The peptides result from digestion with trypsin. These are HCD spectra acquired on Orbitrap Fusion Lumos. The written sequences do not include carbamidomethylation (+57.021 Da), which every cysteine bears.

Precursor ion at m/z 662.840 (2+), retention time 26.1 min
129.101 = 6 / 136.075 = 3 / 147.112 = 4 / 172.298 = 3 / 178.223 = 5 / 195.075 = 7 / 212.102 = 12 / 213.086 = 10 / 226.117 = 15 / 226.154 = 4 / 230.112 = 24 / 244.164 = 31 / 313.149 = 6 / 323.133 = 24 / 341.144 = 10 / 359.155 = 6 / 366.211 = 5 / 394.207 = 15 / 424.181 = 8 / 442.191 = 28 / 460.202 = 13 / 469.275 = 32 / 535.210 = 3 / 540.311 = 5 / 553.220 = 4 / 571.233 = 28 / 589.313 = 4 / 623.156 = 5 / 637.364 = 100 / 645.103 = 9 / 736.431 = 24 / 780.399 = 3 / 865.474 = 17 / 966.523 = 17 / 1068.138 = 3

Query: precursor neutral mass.
It is 1323.665 Da, since (m/z − 1.00728) × 2 gives that value.

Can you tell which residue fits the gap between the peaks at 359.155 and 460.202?
That is a gap of 101.047, so it matches threonine (T) (residue mass 101.048).

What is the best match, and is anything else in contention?
  [+42.0106]-STQTEVPAPQPK	99%

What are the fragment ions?
129.101 (y1-H2O), 147.112 (y1), 212.102 (int. TQ-H2O), 213.086 (b2-H2O), 226.117 (int. PQ), 226.154 (y2-H2O), 230.112 (int. TQ), 244.164 (y2), 341.144 (b3-H2O), 359.155 (b3), 394.207 (int. PAPQ), 442.191 (b4-H2O), 460.202 (b4), 469.275 (y4), 540.311 (y5), 571.233 (b5-H2O), 589.313 (y11-H2O++), 637.364 (y6), 736.431 (y7), 865.474 (y8), 966.523 (y9)

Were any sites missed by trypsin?
It has none.

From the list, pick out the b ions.
b3 and b4.

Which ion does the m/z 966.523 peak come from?
The signal at m/z 966.523 corresponds to y9, namely the last 9 residues (TEVPAPQPK), charge 1+.